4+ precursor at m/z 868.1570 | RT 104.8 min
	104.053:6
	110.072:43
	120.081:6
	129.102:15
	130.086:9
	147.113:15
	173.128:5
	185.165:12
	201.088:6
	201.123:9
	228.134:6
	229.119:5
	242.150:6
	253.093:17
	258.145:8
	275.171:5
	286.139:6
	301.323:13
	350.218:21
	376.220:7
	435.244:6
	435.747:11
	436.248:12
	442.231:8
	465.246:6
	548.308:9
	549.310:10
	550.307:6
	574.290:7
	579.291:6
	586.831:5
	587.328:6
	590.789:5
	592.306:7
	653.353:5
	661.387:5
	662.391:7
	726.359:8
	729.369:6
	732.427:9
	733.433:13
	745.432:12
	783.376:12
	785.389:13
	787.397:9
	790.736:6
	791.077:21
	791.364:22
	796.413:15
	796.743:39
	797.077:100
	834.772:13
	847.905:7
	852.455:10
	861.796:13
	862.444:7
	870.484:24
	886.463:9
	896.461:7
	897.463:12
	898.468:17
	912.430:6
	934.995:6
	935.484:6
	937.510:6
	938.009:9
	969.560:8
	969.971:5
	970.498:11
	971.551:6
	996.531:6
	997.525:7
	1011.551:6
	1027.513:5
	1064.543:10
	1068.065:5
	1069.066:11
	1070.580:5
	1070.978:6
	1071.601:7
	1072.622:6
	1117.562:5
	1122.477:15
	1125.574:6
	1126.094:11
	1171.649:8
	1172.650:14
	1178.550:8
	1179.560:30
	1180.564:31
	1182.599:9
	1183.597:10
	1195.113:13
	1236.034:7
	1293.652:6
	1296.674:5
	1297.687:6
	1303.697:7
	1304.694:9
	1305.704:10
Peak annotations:
  104.053 Imm-M
  120.081 Imm-F
  129.102 y_1-H2O
  130.086 y_1-NH3
  147.113 y_1
  173.128 a_2
  201.123 b_2
  574.290 b_5
  745.432 y_8
  787.397 b_7
  791.364 y_16++
  847.905 y_17++
  886.463 b_8
  912.430 y_18++
  1064.543 y_11
  1070.978 y_21++
  1122.477 y_22++
  1179.560 y_12
  1180.564 y_12 13C
  1236.034 y_24++
Candidate peptides:
- VTEMLVNVLNICSDDELGSEEDGFDGATAAARK (0.90)
Modified residues: none | Calculated mass: 3468.6025 Da | Precursor error: -1.0 ppm | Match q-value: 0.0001 | From protein: Protein phosphatase 3 catalytic subunit alpha (Ppp3ca, P63328) | Organism: Mus musculus | Measured neutral mass: 3468.599 Da | Residues the ladder does not order: V1-T2, E3-L5, V6-N7, N10-I11, S13-D15, G18-E21, G23-D25, G26-R32

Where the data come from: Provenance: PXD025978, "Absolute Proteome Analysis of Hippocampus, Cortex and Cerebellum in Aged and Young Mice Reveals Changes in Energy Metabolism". The sample originates from Mus musculus. The sample: strain: C57BL/10J; extract: SDS lysate, MED FASP LysC and trypsin digest. Enzymatic digestion was performed using trypsin. Instrument used: Q Exactive HF. Fragmentation used: HCD.